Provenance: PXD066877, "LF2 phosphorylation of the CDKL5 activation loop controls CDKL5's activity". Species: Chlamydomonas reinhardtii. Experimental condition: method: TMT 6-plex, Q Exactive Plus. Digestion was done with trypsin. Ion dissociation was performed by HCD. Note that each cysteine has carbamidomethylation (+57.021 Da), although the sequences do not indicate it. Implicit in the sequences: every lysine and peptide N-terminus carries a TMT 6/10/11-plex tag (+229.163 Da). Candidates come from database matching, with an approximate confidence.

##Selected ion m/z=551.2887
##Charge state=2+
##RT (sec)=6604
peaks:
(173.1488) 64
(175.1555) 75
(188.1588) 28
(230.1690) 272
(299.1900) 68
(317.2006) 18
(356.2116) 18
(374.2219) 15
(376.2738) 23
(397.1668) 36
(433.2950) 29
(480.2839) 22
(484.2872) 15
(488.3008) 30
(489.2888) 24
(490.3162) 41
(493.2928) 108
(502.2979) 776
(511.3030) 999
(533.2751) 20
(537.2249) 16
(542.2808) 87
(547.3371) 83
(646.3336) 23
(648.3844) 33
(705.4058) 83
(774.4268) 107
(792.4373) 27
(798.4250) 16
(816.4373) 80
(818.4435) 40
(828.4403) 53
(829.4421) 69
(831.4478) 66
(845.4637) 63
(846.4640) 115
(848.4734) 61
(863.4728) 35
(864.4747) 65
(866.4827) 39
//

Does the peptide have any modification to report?
Yes, record phosphorylation on S1.

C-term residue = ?
K (lysine).

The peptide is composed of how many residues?
Residue count: 7.

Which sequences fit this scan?
S[Phospho]GTGGGK (confidence 99%)

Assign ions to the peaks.
| m/z | ion |
|---|---|
| 230.17 | intact tag |
| 356.21 | b2-H3PO4 |
| 376.27 | y1 |
| 397.17 | b1 |
| 433.30 | y2 |
| 490.32 | y3 |
| 502.30 | prec-H3PO4^2+ |
| 537.22 | b3-H2O |
| 542.28 | prec-H2O^2+ |
| 547.34 | y4 |
| 648.38 | y5 |
| 705.41 | y6 |

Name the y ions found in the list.
y1, y2, y3, y4, y5 and y6.

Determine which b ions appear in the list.
b1.